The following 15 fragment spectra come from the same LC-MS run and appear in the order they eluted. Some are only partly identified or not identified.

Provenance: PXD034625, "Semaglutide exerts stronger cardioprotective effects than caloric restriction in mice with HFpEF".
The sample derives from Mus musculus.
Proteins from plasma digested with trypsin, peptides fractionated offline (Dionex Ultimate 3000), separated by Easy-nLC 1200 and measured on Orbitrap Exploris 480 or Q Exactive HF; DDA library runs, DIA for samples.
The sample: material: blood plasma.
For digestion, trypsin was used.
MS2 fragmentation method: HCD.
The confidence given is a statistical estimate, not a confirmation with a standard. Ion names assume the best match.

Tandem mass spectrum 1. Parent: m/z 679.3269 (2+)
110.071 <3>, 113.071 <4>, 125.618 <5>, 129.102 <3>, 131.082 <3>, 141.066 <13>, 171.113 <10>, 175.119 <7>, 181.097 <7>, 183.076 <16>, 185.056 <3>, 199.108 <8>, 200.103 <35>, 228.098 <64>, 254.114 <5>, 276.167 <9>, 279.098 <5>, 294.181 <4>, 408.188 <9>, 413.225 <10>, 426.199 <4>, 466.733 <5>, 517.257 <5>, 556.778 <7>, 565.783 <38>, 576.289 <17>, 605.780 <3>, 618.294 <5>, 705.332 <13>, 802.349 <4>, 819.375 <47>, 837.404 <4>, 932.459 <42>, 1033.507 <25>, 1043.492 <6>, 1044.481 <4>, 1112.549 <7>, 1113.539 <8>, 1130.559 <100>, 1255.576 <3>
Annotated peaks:
y1	175.119
y2	276.167
y3	413.225
y4	576.289
y5	705.332
y6	819.375
y7	932.459
y7 2+	466.733
y8	1033.507
y8 2+	517.257
y9	1130.559
y9 2+	565.783
b2	228.098
b4	426.199
y6-NH3	802.349
y9-H2O	1112.549
y9-NH3	1113.539
y9-H2O 2+	556.778
b4-H2O	408.188
a2	200.103
PT-CO internal	171.113
PT-H2O internal	181.097
PT internal	199.108
imm H	110.071
Proposed sequence: [Delta:H(2)C(2)]-SNPTLNEYHTR, probability 65% / anything else, probability 35%
Precursor neutral mass: 1356.639 Da

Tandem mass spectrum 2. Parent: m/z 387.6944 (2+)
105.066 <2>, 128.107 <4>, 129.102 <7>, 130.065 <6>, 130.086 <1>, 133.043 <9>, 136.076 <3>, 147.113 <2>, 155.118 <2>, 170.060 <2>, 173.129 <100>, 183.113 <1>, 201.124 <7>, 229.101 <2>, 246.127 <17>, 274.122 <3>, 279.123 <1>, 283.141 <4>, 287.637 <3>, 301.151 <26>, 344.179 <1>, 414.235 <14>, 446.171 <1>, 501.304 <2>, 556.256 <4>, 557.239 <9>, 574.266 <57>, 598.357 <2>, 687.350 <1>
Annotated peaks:
y1	147.113
y3	301.151
y4	414.235
y5	574.266
y5 2+	287.637
y6	687.350
y6 2+	344.179
b2	201.124
y1-H2O	129.102
y1-NH3	130.086
y3-H2O	283.141
y5-NH3	557.239
y5-NH3 2+	279.123
b2-H2O	183.113
a2	173.129
IC[Carbamidomethyl]-CO internal	246.127
IC[Carbamidomethyl] internal	274.122
imm C(cam)	133.043
Proposed sequence: SIC[Carbamidomethyl]IN[Ammonia-loss]GK, probability 75% / anything else, probability 25%
Precursor neutral mass: 773.374 Da

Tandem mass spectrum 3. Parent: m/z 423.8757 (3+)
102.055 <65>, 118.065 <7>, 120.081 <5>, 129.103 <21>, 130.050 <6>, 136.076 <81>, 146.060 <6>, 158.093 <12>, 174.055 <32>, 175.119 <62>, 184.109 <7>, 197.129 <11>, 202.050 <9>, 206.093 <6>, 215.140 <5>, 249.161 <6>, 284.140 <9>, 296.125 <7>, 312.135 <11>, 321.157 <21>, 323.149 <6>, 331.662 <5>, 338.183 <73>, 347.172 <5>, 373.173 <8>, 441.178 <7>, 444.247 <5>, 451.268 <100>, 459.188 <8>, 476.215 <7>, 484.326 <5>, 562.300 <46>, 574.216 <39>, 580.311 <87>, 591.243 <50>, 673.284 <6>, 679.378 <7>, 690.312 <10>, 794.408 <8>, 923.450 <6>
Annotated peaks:
y1	175.119
y2	338.183
y3	451.268
y4	580.311
y5	679.378
y6	794.408
y7	923.450
b2	347.172
b3	476.215
b4	591.243
b4 2+	296.125
b5	690.312
y1-NH3	158.093
y2-NH3	321.157
y4-H2O	562.300
b3-NH3	459.188
b4-NH3	574.216
b5-NH3	673.284
KED internal	373.173
imm E	102.055
imm Y	136.076
Proposed sequence: W[Dioxidation]KEDVELYR, probability 90%
Molecular formula: C57H84N14O19; Protein: Apolipoprotein A-I (Apoa1, Q00623); Precursor neutral mass: 1268.605 Da; Stretches of unproven order: W1-K2

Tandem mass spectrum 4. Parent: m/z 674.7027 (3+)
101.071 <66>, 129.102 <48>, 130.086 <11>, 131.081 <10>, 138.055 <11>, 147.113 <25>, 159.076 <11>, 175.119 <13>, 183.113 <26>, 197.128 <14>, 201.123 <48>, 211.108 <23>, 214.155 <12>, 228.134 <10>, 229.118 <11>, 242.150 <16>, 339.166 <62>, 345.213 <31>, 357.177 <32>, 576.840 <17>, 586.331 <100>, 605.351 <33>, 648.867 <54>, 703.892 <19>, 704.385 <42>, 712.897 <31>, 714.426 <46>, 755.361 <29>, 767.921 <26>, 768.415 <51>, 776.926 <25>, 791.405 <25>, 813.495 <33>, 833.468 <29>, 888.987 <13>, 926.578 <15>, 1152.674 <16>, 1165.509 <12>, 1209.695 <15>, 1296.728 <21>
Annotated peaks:
y1	147.113
y6	586.331
y7	714.426
y8	813.495
y9	926.578
y11	1152.674
y11 2+	576.840
y12	1209.695
y12 2+	605.351
y13	1296.728
y13 2+	648.867
y14 2+	712.897
y15 2+	776.926
y16 2+	833.468
b2	229.118
b3	357.177
y1-H2O	129.102
y1-NH3	130.086
y14-H2O 2+	703.892
y14-NH3 2+	704.385
y15-H2O 2+	767.921
y15-NH3 2+	768.415
y17-NH3 2+	888.987
b2-H2O	211.108
b3-H2O	339.166
a2	201.123
QL-CO internal	214.155
VQ internal	228.134
QL internal	242.150
imm Q	101.071
Proposed sequence: EVQLQQSGPELVKPGAS[Formyl]VK, probability 85% / anything else, probability 15%
Molecular formula: C88H148N24O30; Precursor neutral mass: 2021.086 Da; Stretches of unproven order: E1-V2, P9-E10, P14-V18

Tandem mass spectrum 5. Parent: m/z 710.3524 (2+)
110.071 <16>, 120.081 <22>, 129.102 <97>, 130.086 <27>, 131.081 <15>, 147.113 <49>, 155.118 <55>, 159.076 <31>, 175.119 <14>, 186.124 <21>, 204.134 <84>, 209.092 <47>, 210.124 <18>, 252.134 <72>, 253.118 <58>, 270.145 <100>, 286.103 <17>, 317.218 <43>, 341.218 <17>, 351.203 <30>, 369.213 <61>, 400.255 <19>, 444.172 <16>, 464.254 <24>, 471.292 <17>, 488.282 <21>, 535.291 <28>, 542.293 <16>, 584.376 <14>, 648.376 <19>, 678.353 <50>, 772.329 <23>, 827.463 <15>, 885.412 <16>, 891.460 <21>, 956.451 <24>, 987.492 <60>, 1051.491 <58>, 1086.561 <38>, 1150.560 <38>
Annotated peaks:
y1	147.113
y2	204.134
y3	317.218
y4	464.254
y5	535.291
y6	648.376
y8	891.460
y9	1051.491
y10	1150.560
b2	270.145
b3	369.213
b6	772.329
b7	885.412
b8	956.451
y1-H2O	129.102
y1-NH3	130.086
y2-H2O	186.124
y4-CH4SO	400.255
y5-CH4SO	471.292
y6-CH4SO	584.376
y8-CH4SO	827.463
y9-CH4SO	987.492
y10-CH4SO	1086.561
b2-H2O	252.134
b2-NH3	253.118
b3-H2O	351.203
a3	341.218
p-CH4SO 2+	678.353
Proposed sequence: [Delta:H(2)C(2)]-DKVC[Carbamidomethyl]NELAM[Oxidation]LGK, probability 90%
Protein: Vitamin D-binding protein (Gc, P21614); Precursor neutral mass: 1418.690 Da; Stretches of unproven order: D1-K2, N5-E6

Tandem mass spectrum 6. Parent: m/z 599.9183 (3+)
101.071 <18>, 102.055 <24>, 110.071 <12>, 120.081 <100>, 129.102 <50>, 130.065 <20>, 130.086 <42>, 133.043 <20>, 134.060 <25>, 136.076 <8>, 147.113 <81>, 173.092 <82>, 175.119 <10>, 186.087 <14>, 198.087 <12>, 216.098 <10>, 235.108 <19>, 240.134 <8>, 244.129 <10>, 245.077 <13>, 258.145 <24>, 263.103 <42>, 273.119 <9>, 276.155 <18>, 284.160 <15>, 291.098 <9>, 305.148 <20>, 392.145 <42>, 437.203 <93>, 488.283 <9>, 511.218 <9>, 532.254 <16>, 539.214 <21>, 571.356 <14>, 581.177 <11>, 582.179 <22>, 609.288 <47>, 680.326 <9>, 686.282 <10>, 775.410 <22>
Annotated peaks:
y1	147.113
y2	276.155
y5	609.288
y5 2+	305.148
y6	680.326
b2	263.103
b3	392.145
b4	539.214
b5	686.282
y1-H2O	129.102
y1-NH3	130.086
y2-H2O	258.145
a2	235.108
a4	511.218
QG internal	186.087
SQ-H2O internal	198.087
SQ internal	216.098
DE internal	245.077
SQG internal	273.119
imm Q	101.071
imm E	102.055
imm F	120.081
imm C(cam)	133.043
imm Y	136.076
Proposed sequence: FDEFFSQGC[Carbamidomethyl]AP[Oxidation]GYEK, probability 70% / anything else, probability 30%
Precursor neutral mass: 1796.733 Da

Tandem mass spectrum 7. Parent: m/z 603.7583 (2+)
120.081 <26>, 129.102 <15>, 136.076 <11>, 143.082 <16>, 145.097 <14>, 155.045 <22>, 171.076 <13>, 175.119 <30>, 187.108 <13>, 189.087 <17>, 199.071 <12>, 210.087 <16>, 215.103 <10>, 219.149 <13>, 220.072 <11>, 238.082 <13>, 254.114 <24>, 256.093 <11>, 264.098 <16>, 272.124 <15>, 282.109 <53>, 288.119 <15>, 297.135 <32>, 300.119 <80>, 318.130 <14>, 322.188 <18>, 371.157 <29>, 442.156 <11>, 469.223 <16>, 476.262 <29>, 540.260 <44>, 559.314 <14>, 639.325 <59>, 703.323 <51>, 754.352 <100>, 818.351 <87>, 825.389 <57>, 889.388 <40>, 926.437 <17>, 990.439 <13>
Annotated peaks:
y1	175.119
y2	322.188
y3	469.223
y4	540.260
y5	703.323
y6	818.351
y7	889.388
y8	990.439
b3	318.130
y4-CH4SO	476.262
y5-CH4SO	639.325
y6-CH4SO	754.352
y7-CH4SO	825.389
y8-CH4SO	926.437
b2-H2O	199.071
b3-H2O	300.119
b4-H2O	371.157
a2	189.087
TAD internal	288.119
imm F	120.081
imm Y	136.076
Proposed sequence: [Formyl]-TSTADYAM[Oxidation]FR, probability 85% / anything else, probability 15%
Molecular formula: C51H75N13O19S; Protein: Fibrinogen gamma chain (Fgg, Q8VCM7); Precursor neutral mass: 1205.502 Da; Stretches of unproven order: T1-S2

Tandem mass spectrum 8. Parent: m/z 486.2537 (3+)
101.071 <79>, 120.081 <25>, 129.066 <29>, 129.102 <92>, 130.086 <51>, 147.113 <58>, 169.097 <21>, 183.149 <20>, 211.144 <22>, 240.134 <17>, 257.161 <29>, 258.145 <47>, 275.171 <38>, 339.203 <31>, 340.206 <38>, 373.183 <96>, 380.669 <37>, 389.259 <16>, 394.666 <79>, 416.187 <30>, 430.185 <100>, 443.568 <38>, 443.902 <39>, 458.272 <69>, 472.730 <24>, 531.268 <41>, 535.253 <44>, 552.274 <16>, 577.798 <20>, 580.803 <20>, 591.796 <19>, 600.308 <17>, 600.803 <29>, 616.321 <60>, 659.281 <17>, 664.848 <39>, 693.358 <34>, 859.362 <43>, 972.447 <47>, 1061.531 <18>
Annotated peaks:
y1	147.113
y2	275.171
y9	1061.531
y9 2+	531.268
y10 2+	580.803
y11 2+	616.321
y12 2+	664.848
y12 3+	443.568
y13 2+	693.358
b2	129.066
b9	859.362
b10	972.447
y1-H2O	129.102
y1-NH3	130.086
y2-H2O	257.161
y2-NH3	258.145
a2	101.071
PLQ internal	339.203
y12 3+ 13C	443.902
Proposed sequence: AGPAVPQEAIPLQK with a calcium ion in place of two protons (+37.947 Da); the site is not settled, probability 90%
Precursor neutral mass: 1455.739 Da

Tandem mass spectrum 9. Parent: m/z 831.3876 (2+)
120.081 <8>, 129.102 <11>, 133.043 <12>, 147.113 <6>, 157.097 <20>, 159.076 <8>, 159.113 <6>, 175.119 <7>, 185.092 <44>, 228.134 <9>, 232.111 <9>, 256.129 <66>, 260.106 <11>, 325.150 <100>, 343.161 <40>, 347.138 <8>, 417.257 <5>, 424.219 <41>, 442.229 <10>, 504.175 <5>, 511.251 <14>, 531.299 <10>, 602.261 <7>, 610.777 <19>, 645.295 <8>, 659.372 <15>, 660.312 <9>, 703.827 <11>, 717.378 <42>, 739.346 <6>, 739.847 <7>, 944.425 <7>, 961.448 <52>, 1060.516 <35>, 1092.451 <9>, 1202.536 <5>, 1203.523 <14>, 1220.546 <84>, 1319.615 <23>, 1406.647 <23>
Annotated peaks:
y1	147.113
y3	417.257
y4	531.299
y5	717.378
y7	961.448
y8	1060.516
y9	1220.546
y9 2+	610.777
y10	1319.615
y10 2+	660.312
y11	1406.647
y11 2+	703.827
y12 2+	739.346
b2	185.092
b3	256.129
b4	343.161
b5	442.229
b6	602.261
y1-H2O	129.102
y7-NH3	944.425
y9-H2O	1202.536
y9-NH3	1203.523
b4-H2O	325.150
b5-H2O	424.219
a2	157.097
a3	228.134
AS internal	159.076
VC[Carbamidomethyl]-CO internal	232.111
VC[Carbamidomethyl] internal	260.106
SVC[Carbamidomethyl] internal	347.138
C[Carbamidomethyl]VED internal	504.175
imm C(cam)	133.043
y12 2+ 13C	739.847
Proposed sequence: [Formyl]-GVASVC[Carbamidomethyl]VEDWNNRK, probability 90%
Molecular formula: C69H108N22O24S; Protein: Immunoglobulin heavy constant mu (Ighm, P01872); Precursor neutral mass: 1660.761 Da; Stretches of unproven order: G1-V2, E8-D9, N12-R13

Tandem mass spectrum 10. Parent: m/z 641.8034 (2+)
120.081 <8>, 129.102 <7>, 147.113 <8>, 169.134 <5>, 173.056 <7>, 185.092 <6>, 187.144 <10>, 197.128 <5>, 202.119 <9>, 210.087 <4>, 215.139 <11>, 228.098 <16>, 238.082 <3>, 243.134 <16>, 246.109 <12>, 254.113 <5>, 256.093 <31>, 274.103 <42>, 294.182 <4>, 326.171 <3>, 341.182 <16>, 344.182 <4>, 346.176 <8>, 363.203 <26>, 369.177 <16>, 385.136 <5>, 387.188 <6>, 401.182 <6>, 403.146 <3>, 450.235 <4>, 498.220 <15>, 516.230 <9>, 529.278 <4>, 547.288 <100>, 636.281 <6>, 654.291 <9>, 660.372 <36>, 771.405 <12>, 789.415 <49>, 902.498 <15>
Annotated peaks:
y1	147.113
y2	294.182
y5	654.291
b2	173.056
b3	274.103
b4	387.188
b5	516.230
y1-H2O	129.102
y5-H2O	636.281
b3-H2O	256.093
b4-H2O	369.177
b5-H2O	498.220
a3	246.109
TIE-H2O internal	326.171
TIE internal	344.182
imm F	120.081
Proposed sequence: DGTIEIP[Oxidation]SC[Carbamidomethyl]FK, probability 75% / anything else, probability 25%
Precursor neutral mass: 1281.592 Da

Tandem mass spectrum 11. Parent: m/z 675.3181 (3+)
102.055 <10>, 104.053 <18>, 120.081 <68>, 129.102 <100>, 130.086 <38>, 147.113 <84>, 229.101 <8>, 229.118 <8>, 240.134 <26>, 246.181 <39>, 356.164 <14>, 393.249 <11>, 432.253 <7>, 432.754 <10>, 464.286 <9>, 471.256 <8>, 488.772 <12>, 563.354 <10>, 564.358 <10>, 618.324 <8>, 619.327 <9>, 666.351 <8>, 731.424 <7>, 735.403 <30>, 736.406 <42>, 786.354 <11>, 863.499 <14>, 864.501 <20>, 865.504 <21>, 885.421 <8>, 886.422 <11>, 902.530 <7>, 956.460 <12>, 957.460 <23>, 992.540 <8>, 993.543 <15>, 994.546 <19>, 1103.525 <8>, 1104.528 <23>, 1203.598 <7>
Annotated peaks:
y1	147.113
y1-H2O	129.102
y1-NH3	130.086
imm E	102.055
imm M	104.053
Proposed sequence: MGPTELLIEM[Oxidation]EDW[Oxidation]KGDK, probability 15% / M[Oxidation]GPTELLIEM[Oxidation]EDWKGDK, probability 10% / MGP[Oxidation]TELLIEM[Oxidation]EDWKGDK, probability 5% / anything else, probability 70%
Precursor neutral mass: 2022.932 Da

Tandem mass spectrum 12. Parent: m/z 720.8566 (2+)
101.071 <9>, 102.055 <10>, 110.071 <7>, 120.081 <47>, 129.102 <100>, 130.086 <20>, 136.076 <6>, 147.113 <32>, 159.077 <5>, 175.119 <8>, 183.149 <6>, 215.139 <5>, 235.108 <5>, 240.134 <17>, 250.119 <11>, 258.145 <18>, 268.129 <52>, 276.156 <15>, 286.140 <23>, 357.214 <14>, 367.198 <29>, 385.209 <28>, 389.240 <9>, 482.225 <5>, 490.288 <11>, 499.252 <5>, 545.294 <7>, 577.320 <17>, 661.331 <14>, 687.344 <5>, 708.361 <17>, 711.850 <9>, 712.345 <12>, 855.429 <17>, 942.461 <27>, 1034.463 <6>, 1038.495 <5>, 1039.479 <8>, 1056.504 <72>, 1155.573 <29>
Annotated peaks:
y1	147.113
y2	276.156
y3	389.240
y4	490.288
y5	577.320
y6	708.361
y7	855.429
y8	942.461
y9	1056.504
y10	1155.573
b2	286.140
b3	385.209
b4	499.252
y1-H2O	129.102
y1-NH3	130.086
y9-H2O	1038.495
y9-NH3	1039.479
b2-H2O	268.129
b3-H2O	367.198
b4-NH3	482.225
b9-H2O	1034.463
a2	258.145
a3	357.214
p-H2O 2+	711.850
p-NH3 2+	712.345
TL internal	215.139
SF internal	235.108
imm E	102.055
imm F	120.081
Proposed sequence: [Formyl]-EKVNSFMSTLEK, probability 85% / EK[Formyl]VNSFMSTLEK, probability 5%
Molecular formula: C62H101N15O22S; Protein: Apolipoprotein A-IV (Apoa4, P06728); Precursor neutral mass: 1439.699 Da; Stretches of unproven order: E1-K2

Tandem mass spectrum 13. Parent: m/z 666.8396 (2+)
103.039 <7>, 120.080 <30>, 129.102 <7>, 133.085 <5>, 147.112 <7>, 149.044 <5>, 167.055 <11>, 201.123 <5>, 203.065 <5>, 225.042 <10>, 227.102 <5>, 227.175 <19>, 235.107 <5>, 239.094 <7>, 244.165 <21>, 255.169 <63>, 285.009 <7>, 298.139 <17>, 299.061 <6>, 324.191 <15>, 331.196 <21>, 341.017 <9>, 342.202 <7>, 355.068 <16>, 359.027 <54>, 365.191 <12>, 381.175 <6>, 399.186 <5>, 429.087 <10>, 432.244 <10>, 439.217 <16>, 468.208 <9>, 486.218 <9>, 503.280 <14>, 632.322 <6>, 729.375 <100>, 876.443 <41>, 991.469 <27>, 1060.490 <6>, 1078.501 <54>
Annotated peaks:
y1	147.112
y2	244.165
y3	331.196
y4	432.244
y5	503.280
y6	632.322
y7	729.375
y7 2+	365.191
y8	876.443
y9	991.469
y10	1078.501
b2	255.169
b3	342.202
y1-H2O	129.102
y10-H2O	1060.490
b3-H2O	324.191
b4-H2O	439.217
a2	227.175
IS internal	201.123
SD internal	203.065
PE internal	227.102
PEA internal	298.139
PEAT internal	399.186
PEATS internal	486.218
imm F	120.080
Proposed sequence: [Formyl]-LISDFPEATSPK, probability 75% / anything else, probability 25%
Precursor neutral mass: 1331.665 Da

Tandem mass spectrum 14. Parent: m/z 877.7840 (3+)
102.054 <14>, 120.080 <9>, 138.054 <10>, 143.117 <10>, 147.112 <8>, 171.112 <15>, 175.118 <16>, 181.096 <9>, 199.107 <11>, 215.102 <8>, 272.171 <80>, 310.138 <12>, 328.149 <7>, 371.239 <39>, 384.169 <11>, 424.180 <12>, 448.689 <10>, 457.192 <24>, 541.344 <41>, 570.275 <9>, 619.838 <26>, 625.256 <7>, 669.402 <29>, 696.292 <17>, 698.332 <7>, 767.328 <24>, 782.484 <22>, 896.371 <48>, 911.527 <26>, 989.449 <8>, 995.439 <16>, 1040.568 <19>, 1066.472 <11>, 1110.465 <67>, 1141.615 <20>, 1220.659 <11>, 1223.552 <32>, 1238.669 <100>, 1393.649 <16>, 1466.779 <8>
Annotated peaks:
y1	175.118
y2	272.171
y3	371.239
y5	541.344
y6	669.402
y7	782.484
y8	911.527
y9	1040.568
y10	1141.615
y11	1238.669
y11 2+	619.838
y13	1466.779
b2	171.112
b11	1066.472
b14	1393.649
y11-H2O	1220.659
a2	143.117
PT-H2O internal	181.096
PT internal	199.107
VD internal	215.102
PTE-H2O internal	310.138
PTE internal	328.149
PTEE internal	457.192
PTEEL internal	570.275
PPNNSN[Deamidated] internal	625.256
PTEELQ internal	698.332
imm E	102.054
Proposed sequence: AVPPNNSN[Deamidated]AAEVDLPTEELQGLVPR, probability 30% / AVPPNN[Deamidated]SNAAEVDLPTEELQGLVPR, probability 30% / AVPPN[Deamidated]NSNAAEVDLPTEELQGLVPR, probability 30%
Protein: Coagulation factor XIII A chain (F13a1, Q8BH61); Precursor neutral mass: 2630.330 Da

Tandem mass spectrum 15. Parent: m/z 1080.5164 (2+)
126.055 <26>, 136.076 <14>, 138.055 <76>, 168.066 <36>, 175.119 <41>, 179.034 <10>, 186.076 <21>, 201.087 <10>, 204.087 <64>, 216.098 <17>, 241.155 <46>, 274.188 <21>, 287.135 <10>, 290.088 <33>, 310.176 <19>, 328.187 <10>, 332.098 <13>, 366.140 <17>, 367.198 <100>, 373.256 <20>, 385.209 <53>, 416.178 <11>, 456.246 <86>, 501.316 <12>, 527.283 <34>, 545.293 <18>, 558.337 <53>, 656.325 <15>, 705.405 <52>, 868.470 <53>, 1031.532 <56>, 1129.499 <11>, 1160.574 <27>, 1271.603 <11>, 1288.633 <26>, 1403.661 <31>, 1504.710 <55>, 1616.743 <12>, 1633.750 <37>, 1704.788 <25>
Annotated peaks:
y1	175.119
y2	274.188
y3	373.256
y4	501.316
y5	558.337
y6	705.405
y7	868.470
y8	1031.532
y9	1160.574
y10	1288.633
y11	1403.661
y12	1504.710
y13	1633.750
y14	1704.788
b2	241.155
b3	328.187
b4	385.209
b5	456.246
b6	527.283
b7	656.325
b11	1129.499
y10-NH3	1271.603
b3-H2O	310.176
b4-H2O	367.198
AE internal	201.087
SGA internal	216.098
SGAA internal	287.135
imm Y	136.076
Proposed sequence: [Formyl]-IVSGAAETDQEYYFGQVVR, probability 90%
Molecular formula: C96H142N24O33; Protein: Complement factor H (Cfh, P06909); Precursor neutral mass: 2159.018 Da; Stretches of unproven order: I1-V2